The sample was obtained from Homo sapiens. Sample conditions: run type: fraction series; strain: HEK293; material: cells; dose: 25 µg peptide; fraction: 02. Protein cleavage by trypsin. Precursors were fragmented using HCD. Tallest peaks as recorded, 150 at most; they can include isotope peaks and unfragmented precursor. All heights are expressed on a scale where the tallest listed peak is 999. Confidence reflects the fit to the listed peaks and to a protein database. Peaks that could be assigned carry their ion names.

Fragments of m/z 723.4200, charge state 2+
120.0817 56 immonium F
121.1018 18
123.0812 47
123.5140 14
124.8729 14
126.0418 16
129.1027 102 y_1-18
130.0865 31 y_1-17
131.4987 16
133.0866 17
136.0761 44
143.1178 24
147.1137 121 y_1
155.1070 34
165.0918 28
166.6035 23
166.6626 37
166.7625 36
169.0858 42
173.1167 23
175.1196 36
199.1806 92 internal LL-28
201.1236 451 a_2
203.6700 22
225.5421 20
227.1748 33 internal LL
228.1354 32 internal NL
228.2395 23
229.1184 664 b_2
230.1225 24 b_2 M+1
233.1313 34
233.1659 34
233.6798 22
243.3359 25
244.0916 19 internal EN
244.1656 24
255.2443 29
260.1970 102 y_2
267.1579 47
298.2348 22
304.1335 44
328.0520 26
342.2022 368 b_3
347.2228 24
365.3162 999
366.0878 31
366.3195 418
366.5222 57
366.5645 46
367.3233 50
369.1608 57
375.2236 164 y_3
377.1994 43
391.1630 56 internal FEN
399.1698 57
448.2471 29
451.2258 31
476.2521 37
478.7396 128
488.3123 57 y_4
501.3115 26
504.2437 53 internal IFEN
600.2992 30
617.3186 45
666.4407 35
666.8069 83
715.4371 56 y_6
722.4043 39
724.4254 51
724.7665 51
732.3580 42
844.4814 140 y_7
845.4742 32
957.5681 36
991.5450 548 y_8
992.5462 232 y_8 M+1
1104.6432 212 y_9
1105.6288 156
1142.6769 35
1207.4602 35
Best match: N(deam)LLIFENLIDLK (prob. 0.99)
Molecular formula: C68H112N14O20
Monoisotopic mass: 1444.8177 Da
Mass error: +5.3 ppm
From protein: DNA-dependent protein kinase catalytic subunit (PRKDC, P78527)
Residues: 1974-1985
Protein's organism: Homo sapiens
Observed mass: 1444.825 Da